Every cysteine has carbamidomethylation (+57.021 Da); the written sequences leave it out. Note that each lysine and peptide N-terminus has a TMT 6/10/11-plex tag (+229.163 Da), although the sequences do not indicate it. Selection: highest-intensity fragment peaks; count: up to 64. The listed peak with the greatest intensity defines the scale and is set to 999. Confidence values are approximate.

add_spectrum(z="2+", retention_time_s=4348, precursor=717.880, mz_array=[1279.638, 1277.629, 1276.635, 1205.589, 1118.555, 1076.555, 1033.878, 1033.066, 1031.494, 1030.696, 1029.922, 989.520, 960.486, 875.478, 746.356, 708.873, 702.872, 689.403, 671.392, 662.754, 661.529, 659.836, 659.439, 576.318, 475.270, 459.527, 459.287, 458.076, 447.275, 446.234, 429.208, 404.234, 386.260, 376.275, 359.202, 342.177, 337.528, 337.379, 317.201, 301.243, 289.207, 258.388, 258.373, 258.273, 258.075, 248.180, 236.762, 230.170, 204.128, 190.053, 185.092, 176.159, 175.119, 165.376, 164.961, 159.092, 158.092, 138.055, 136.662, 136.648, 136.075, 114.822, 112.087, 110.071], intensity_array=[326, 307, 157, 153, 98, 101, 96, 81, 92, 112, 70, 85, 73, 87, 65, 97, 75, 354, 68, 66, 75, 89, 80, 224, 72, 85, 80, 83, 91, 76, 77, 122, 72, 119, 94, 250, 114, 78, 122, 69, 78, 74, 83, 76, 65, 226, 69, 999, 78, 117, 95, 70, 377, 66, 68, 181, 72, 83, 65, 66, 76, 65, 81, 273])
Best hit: SSATLWNSPSR
Posterior probability: 99%
Modified residues: only the fixed ones; Molecular formula: C59[13C]4H100N17[15N]O20; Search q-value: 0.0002; Measured neutral mass: 1433.745 Da
Matched peaks:
175.12 y1
359.20 y3
446.23 y4
746.36 y6
960.49 y8
1118.56 y10
317.20 b1
404.23 b2
475.27 b3
576.32 b4
689.40 b5
875.48 b6
989.52 b7
1076.56 b8
158.09 y1-NH3
342.18 y3-NH3
429.21 y4-NH3
671.39 b5-H2O
289.21 a1
447.28 a3
708.87 precursor-H2O²⁺
112.09 R-NH3 immonium
159.09 W immonium
230.17 tag ion

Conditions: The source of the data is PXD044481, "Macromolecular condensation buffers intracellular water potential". Organism of origin: Mus musculus. The sample: material: primary lung fibroblasts; tmt channels: control, hypoosmotic, hyperosmotic, low temperature, high temperature (duplicates) mixed in one run. The protease used was trypsin. Instrument used: Q Exactive. Fragmentation used: HCD.